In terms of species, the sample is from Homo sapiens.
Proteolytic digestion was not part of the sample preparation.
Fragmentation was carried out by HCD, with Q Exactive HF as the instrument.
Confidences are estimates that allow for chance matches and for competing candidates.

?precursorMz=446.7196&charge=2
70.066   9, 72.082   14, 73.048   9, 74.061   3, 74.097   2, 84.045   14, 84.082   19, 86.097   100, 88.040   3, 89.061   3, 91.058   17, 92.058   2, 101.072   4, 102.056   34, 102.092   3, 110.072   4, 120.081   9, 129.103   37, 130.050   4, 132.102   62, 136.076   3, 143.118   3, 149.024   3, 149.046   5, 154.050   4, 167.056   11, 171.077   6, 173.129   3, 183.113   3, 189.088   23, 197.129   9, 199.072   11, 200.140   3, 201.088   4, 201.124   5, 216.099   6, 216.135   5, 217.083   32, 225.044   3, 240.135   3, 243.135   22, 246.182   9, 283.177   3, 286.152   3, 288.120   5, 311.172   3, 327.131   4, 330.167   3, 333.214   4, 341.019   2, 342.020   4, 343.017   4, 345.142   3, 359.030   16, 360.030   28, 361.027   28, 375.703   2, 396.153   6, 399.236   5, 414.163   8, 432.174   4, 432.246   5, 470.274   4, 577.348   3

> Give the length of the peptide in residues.
Residues: 9.

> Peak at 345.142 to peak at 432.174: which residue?
Observed 87.032, residue mass 87.032, matched to serine (S).

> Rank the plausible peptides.
SEAGSISEL
Confidence: 98%

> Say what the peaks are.
y1+ = 132.102, b2+ = 217.083, b3+ = 288.120, b4+ = 345.142, b5+ = 432.174, y2-H2O+ = 243.135, y3-H2O+ = 330.167, b2-H2O+ = 199.072, b4-H2O+ = 327.131, b5-H2O+ = 414.163, a2+ = 189.088, int. SI-CO = 173.129, int. SI-H2O = 183.113, int. EA = 201.088, int. SI = 201.124, int. AGS = 216.099, immonium E-H2O = 84.045, immonium L/I = 86.097, immonium E = 102.056

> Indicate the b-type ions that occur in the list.
b2, b3, b4 and b5.